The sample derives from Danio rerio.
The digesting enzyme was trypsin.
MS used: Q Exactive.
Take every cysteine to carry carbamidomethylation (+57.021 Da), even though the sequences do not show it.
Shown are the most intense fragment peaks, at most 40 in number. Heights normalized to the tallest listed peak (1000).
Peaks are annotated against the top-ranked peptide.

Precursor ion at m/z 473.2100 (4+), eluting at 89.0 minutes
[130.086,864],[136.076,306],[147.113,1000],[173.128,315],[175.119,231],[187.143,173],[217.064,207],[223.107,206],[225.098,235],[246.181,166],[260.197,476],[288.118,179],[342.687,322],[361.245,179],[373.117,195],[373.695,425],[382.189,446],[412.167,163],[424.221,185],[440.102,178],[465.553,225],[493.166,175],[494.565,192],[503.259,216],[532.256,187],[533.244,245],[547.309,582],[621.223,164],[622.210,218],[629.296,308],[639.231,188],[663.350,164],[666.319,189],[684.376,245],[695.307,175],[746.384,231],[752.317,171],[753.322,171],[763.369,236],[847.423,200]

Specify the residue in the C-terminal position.
Lysine, symbol K.

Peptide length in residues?
16 residues in total.

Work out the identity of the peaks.
  147.113 y1 +K
  260.197 y2 +I
  361.245 y3 +T
  547.309 y5 +GE
  342.687 y6²⁺ +H
  847.423 y7 +Y
  424.221 y7²⁺
  629.296 y11²⁺
  465.553 y12³⁺ +H
  494.565 y13³⁺ +S
  130.086 y1-NH3
  225.098 internal SH
  288.118 internal GET
  136.076 immonium Y

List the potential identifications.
{"M[Oxidation]NFSHGSHEYHGETIK": 0.99}

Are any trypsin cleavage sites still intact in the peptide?
No site was missed.

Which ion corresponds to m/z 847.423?
m/z 847.423 corresponds to y7, i.e. the last 7 residues (YHGETIK), charge 1+.

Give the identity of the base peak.
The identity of the m/z 147.113 peak is y1: the last residue (K), charge 1+.